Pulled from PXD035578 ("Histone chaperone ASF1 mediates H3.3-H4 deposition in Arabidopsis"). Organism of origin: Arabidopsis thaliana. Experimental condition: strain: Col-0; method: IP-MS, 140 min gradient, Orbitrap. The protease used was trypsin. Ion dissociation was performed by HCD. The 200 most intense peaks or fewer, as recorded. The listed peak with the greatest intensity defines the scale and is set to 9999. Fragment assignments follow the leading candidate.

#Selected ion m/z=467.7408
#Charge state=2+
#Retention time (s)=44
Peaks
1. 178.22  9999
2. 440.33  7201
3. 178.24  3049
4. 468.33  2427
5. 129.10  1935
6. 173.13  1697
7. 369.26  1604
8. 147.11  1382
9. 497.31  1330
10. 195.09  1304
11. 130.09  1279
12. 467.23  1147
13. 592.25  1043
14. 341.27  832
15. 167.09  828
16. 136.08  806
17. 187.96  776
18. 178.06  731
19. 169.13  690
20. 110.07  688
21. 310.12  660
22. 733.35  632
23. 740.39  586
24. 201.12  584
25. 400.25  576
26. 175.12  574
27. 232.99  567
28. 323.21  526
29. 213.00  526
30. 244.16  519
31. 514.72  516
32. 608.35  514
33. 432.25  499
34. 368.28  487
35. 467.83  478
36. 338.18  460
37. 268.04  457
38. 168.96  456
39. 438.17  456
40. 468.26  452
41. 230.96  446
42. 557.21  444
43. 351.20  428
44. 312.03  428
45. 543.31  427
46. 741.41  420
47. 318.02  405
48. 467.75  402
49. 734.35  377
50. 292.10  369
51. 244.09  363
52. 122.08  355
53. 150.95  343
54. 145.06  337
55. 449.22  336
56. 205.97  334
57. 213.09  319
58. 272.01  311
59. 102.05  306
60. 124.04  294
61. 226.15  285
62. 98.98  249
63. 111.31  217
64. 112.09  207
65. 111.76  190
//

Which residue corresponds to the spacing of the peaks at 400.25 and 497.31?
The gap is 97.06, which matches proline (P), residue mass 97.05.

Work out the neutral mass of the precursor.
Subtract 1.00728 from the m/z and multiply the result by 2: 933.467 Da.

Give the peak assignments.
- H immonium, 110.07
- y1-H2O, 129.10
- y1-NH3, 130.09
- y1, 147.11
- a2, 167.09
- b2, 195.09
- b3-H2O, 292.10
- b3, 310.12
- PGPV internal, 351.20
- y4, 400.25
- b4, 438.17
- y5, 497.31
- b6, 592.25
- y6-NH3, 608.35
- y7, 740.39

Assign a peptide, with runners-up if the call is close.
GHDQPGPVK
Conf.: 0.99